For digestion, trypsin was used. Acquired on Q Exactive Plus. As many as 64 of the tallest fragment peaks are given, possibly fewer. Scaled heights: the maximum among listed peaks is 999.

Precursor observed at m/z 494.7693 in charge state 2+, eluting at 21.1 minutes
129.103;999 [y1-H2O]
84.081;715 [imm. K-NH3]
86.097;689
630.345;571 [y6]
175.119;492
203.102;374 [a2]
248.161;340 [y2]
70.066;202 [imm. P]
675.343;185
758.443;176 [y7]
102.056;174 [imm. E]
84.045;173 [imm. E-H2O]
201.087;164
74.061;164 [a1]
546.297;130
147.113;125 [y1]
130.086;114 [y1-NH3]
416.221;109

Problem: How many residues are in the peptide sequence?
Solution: Residues: 9.

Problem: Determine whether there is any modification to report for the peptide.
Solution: No, none to report.

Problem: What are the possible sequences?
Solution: TEKGPVETK - 99%

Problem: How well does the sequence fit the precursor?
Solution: Calc. m/z 494.7691, error +0.4 ppm.

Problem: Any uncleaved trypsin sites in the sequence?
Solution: Missed cleavages: 1; C-terminal to K3.